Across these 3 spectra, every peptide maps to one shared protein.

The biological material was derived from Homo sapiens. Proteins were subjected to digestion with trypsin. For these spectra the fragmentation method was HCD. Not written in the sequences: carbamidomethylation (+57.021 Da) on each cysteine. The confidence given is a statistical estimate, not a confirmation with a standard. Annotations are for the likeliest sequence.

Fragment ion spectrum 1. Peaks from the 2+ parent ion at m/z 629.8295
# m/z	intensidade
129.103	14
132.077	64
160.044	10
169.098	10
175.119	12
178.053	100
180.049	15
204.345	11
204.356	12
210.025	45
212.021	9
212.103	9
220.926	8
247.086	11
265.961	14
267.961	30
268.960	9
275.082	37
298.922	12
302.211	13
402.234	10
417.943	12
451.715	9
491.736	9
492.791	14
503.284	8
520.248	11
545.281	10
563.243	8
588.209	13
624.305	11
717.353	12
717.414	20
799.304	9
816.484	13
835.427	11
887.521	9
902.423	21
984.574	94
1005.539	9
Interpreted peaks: 402.23 (y4), 503.28 (y5 +T), 717.41 (y7 +TL), 816.48 (y8 +V), 887.52 (y9 +A), 984.57 (y10 +P), 492.79 (y10++), 275.08 (b2 +NC), 129.10 (y1-H2O), 247.09 (a2)
Match: NCPAVTLTSPAK
Probability: 0.99

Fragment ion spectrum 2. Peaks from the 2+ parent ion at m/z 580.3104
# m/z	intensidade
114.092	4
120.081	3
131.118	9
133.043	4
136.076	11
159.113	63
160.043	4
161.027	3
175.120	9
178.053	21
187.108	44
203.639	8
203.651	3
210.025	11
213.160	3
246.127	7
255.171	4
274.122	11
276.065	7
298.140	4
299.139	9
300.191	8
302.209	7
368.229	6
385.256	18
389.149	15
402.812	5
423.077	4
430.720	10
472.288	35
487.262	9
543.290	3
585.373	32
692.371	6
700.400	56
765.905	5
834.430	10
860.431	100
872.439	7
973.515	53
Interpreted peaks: 175.12 (y1 +R), 385.26 (y3 +PL), 472.29 (y4 +S), 585.37 (y5 +I), 700.40 (y6 +D), 860.43 (y7 +C), 430.72 (y7++), 973.52 (y8 +I), 487.26 (y8++), 187.11 (b2 +SV), 300.19 (b3 +I), 368.23 (y3-NH3), 159.11 (a2), 213.16 (int. VI), 246.13 (int. IC-CO), 274.12 (int. IC), 276.07 (int. CD), 389.15 (int. ICD), 133.04 (imm(C(cam)))
Match: SVICDISPLR
Probability: 0.99

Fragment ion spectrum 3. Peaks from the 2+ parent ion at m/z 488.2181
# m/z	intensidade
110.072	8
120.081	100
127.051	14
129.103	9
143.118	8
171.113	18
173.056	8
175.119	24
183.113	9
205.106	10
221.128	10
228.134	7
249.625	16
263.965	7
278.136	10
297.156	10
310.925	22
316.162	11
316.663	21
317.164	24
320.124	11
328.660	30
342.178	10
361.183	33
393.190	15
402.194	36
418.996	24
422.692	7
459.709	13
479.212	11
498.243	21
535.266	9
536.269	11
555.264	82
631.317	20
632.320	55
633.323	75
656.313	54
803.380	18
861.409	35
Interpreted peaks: 175.12 (y1 +R), 361.18 (y3 +GE), 498.24 (y4 +H), 249.63 (y4++), 555.26 (y5 +G), 278.14 (y5++), 656.31 (y6 +T), 328.66 (y6++), 803.38 (y7 +F), 402.19 (y7++), 459.71 (y8++ +D), 173.06 (b2 +GD), 320.12 (b3 +F), 393.19 (y7-H2O++), 479.21 (precursor-H2O++), 110.07 (imm(H)), 120.08 (imm(F))
Match: GDFTGHGER
Probability: 0.99

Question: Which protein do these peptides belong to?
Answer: Transcription factor 20 (TCF20, Q9UGU0).